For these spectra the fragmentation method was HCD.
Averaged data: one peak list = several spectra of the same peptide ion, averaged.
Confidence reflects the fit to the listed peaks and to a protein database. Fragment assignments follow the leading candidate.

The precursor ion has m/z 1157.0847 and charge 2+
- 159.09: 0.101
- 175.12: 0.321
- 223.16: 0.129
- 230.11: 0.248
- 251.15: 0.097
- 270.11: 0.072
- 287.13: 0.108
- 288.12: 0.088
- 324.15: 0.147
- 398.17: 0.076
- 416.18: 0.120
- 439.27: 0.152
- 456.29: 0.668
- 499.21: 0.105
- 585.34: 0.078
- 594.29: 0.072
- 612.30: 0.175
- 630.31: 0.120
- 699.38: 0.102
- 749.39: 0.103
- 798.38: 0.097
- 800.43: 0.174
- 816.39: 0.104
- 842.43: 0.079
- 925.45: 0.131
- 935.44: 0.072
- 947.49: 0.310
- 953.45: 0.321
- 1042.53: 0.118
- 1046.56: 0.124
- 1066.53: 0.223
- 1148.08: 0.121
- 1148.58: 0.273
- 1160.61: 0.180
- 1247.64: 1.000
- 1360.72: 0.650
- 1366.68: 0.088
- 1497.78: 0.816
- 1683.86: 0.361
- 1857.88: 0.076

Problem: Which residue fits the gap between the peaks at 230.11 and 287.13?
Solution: Here the gap is 57.02, a match for glycine (G) with its residue mass of 57.02.

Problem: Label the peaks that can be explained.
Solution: 175.12 -> y1 +R; 456.29 -> y4 +PAL; 585.34 -> y5 +E; 699.38 -> y6 +N; 800.43 -> y7 +T; 947.49 -> y8 +F; 1046.56 -> y9 +V; 1160.61 -> y10 +N; 1247.64 -> y11 +S; 1360.72 -> y12 +I; 1497.78 -> y13 +H; 749.39 -> y13++; 1683.86 -> y14 +W; 842.43 -> y14++; 1042.53 -> y18++; 230.11 -> b2 +TQ; 287.13 -> b3 +G; 416.18 -> b4 +E; 630.31 -> b6 +TL; 816.39 -> b7 +W; 953.45 -> b8 +H; 1066.53 -> b9 +I; 1366.68 -> b12 +SNV; 1857.88 -> b16; 439.27 -> y4-NH3; 270.11 -> b3-NH3; 398.17 -> b4-H2O; 499.21 -> b5-H2O; 612.30 -> b6-H2O; 798.38 -> b7-H2O; 935.44 -> b8-H2O; 925.45 -> a8; 1148.08 -> precursor-H2O++; 1148.58 -> precursor-NH3++; 223.16 -> internal HI-CO; 251.15 -> internal HI; 288.12 -> internal GET; 324.15 -> internal WH; 159.09 -> imm. W

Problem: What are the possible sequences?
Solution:
1) TQGETLWHISNVFTNEPALR | near certain

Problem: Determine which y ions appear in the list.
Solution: y1, y4, y5, y6, y7, y8, y9, y10, y11, y12, y13, y14 and y18.

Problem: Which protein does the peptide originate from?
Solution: Acetylornithine/succinyldiaminopimelate aminotransferase (argD, P18335), residues 69 to 88.